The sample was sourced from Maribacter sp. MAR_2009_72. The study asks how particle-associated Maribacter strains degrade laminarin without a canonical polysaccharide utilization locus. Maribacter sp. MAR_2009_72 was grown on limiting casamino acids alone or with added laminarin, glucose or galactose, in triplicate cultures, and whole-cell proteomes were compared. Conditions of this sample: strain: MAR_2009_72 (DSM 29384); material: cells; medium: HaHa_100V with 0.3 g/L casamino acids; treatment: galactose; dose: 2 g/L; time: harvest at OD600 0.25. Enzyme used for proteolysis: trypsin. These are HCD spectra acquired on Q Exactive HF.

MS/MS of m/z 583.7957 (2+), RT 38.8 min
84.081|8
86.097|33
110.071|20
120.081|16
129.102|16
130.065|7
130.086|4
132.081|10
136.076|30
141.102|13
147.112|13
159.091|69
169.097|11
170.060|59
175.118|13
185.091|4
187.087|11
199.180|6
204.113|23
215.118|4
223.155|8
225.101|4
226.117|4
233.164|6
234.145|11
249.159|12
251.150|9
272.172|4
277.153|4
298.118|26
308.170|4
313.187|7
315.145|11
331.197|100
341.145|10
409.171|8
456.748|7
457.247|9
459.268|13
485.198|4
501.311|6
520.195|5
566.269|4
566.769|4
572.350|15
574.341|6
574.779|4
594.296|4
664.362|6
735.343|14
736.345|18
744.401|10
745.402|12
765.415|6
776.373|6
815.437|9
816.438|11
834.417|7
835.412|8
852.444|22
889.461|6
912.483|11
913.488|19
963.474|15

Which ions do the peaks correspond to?
y1: 147.112
y2: 234.145
y3: 331.197
y6: 664.362
y7: 765.415
y8: 852.444
b2: 315.145
y1-H2O: 129.102
y1-NH3: 130.086
y3-H2O: 313.187
y8-NH3: 835.412
y9-NH3: 963.474
b2-NH3: 298.118
internal-PS: 185.091
internal-STYG: 409.171
Imm-K-NH3: 84.081
Imm-L/I: 86.097
Imm-Y: 136.076
Imm-W: 159.091

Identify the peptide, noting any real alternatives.
WQSTYGIPSK - 99%
Probable second peptide in the scan: HIGPNTDVPAGDIGVGAR (3+, m/z 582.64): y1 175.118, b2 251.150, b3 308.170, y5 459.268, y6 572.350, b7 735.343, y8 744.401, y9 815.437, y10 912.483